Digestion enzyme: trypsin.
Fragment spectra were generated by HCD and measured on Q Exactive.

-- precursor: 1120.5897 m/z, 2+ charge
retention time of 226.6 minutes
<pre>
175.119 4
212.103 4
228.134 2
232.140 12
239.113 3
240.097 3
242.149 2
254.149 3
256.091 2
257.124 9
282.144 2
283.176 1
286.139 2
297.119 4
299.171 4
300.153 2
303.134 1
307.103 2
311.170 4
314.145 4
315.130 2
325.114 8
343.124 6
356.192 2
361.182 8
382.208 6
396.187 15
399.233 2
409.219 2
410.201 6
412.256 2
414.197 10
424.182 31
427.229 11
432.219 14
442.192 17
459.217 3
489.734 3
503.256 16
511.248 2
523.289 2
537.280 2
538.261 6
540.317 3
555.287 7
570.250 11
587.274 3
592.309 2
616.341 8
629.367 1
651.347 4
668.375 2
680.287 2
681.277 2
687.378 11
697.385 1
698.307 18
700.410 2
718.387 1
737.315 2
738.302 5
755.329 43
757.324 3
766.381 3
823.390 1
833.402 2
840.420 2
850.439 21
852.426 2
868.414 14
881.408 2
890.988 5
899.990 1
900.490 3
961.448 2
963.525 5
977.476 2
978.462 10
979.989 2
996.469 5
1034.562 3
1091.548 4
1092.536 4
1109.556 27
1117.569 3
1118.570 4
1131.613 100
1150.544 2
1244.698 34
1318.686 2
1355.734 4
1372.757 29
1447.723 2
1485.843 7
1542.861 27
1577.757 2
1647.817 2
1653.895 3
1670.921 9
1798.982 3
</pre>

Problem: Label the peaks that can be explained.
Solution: y1 at 175.119, int. VQ at 228.134, y2 at 232.140, int. LQ at 242.149, b3 at 256.091, int. QQ at 257.124, int. QGL at 299.171, int. QQG at 314.145, a4 at 315.130, b4-18 at 325.114, b4 at 343.124, int. VQQ at 356.192, y3 at 361.182, int. GLQL at 412.256, a5 at 414.197, b5-18 at 424.182, int. QQGL at 427.229, y4 at 432.219, b5 at 442.192, y5 at 503.256, b6 at 570.250, y6 at 616.341, int. PAIYAL at 629.367, b7-17 at 681.277, y7 at 687.378, b7 at 698.307, b8-18 at 737.315, b8-17 at 738.302, b8 at 755.329, a9 at 840.420, y8 at 850.439, b9 at 868.414, y17-18^2 at 890.988, y17^2 at 899.990, y17^2 iso1 at 900.490, y9 at 963.525, b10-18 at 978.462, b10 at 996.469, y10 at 1034.562, b11-18 at 1091.548, b11-17 at 1092.536, b11 at 1109.556, y11 at 1131.613, y12 at 1244.698, y13-17 at 1355.734, y13 at 1372.757, y14 at 1485.843, y15 at 1542.861, y16-17 at 1653.895, y16 at 1670.921, y17 at 1798.982

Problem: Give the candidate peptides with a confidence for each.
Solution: [Gln->pyro-Glu]-QGSSVQQGLQLPAIYALAAEGR
Conf.: near certain, 99%

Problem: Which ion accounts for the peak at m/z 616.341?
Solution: m/z 616.341, ion y6, the last 6 residues (LAAEGR), charge 1+.

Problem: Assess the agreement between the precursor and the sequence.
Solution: Computed m/z 1120.5871, giving +2.3 ppm error.

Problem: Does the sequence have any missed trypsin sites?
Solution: Count: 0.